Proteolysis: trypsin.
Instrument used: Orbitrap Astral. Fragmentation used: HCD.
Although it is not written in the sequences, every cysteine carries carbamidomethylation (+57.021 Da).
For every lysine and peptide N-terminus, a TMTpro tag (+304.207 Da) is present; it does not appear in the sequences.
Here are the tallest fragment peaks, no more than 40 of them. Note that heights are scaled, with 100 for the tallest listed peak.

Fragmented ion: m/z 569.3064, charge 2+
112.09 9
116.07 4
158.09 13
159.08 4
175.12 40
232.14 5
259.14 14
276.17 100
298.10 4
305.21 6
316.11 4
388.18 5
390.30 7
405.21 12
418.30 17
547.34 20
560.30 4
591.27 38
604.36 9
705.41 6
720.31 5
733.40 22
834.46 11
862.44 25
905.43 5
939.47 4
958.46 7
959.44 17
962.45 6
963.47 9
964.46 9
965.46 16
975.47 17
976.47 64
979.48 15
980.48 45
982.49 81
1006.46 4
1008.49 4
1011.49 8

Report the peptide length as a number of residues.
Its length is 7 residues.

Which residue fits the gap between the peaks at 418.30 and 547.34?
A gap of 129.04 fits glutamate (E), residue mass 129.04.

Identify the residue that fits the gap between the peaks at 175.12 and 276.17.
The gap comes to 101.05. The residue that fits is threonine (T), residue mass 101.05.

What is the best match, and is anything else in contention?
LEGEETR 0.99

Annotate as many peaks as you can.
276.17 = y2+; 175.12 = y1+; 591.27 = y5+; 862.44 = b5+; 733.40 = b4+; 547.34 = b2+; 418.30 = b1+; 259.14 = y2-NH3+; 158.09 = y1-NH3+; 405.21 = y3+; 834.46 = a5+; 112.09 = imm(R-NH3); 604.36 = b3+; 390.30 = a1+; 305.21 = intact tag; 388.18 = y3-NH3+; 720.31 = y6+; 560.30 = parent-H2O++; 316.11 = int EGE; 298.10 = int EGE-H2O

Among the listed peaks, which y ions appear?
y1, y2, y3, y5 and y6.

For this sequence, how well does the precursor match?
m/z (calc) = 569.3072; error = -1.4 ppm.

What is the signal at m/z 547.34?
You are looking at b2+ at m/z 547.34, which corresponds to the first 2 residues (LE), charge 1+.